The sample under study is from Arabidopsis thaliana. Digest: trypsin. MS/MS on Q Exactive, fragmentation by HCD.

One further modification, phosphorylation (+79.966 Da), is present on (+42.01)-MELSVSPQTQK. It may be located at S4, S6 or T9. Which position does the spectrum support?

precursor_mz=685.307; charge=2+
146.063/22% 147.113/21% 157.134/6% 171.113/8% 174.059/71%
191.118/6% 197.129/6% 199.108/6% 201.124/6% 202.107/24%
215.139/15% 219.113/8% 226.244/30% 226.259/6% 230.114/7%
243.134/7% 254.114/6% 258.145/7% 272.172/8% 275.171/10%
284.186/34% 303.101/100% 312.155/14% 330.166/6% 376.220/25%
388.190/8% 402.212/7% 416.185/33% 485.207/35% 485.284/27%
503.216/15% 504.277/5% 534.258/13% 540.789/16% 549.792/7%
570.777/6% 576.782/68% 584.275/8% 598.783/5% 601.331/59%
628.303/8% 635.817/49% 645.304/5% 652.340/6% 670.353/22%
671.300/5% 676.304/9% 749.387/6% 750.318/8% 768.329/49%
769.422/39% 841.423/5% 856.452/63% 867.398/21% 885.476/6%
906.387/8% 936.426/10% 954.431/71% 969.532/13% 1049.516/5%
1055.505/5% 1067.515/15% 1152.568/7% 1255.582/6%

S6 accounts for b_4 at 503.216, y_6 at 768.329 and y_7 at 867.398, which S4 cannot do. y_3 at 376.220, y_4 at 504.277 and y_5 at 601.331 can be matched with the modification on S6, but not with it on T9. site: S6 | peptide: (+42.01)-MELSVS(+79.97)PQTQK.

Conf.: 99%
Assigned peaks:
146.063	a_1
147.113	y_1
174.059	b_1
201.124	internal LS
215.139	internal EL-CO
230.114	internal QT
243.134	internal EL
258.145	y_2-NH3
275.171	y_2
303.101	b_2
312.155	internal ELS-H2O
330.166	internal ELS
376.220	y_3
388.190	a_3
416.185	b_3
485.207	b_4-H2O
503.216	b_4
504.277	y_4
534.258	y_9++
549.792	y_10-H3PO4++
584.275	b_5-H2O
598.783	y_10++
601.331	y_5
670.353	y_6-H3PO4
676.304	prec-H2O++
750.318	y_6-H2O
768.329	y_6
769.422	y_7-H3PO4
856.452	y_8-H3PO4
867.398	y_7
936.426	y_8-H2O
954.431	y_8
969.532	y_9-H3PO4
1067.515	y_9